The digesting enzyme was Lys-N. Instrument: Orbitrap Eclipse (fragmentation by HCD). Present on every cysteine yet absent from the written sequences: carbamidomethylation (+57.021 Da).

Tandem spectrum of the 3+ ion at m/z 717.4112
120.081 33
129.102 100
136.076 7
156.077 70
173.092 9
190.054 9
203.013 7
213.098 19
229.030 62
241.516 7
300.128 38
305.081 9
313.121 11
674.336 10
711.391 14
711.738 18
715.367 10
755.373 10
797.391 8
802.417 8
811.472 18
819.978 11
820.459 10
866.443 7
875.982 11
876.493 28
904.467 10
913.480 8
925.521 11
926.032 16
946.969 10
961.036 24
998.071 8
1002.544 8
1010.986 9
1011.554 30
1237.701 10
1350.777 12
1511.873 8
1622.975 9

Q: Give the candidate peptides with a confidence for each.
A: KTAVETAVLLLRIDDIVSGH
Reliability: 0.99

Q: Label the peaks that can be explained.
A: y1 (156.077), y3 (300.128), y19++ (1011.554), y18++ (961.036), y2 (213.098), precursor-NH3+++ (711.738), y15++ (811.472), y12 (1350.777), y17++ (925.521), b15++ (819.978), y16++ (875.982), y11 (1237.701), internal TA (173.092), y19-H2O++ (1002.544), b19++ (998.071)

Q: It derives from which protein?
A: T-complex protein 1 subunit gamma (CCT3, P49368), residues 507 to 526.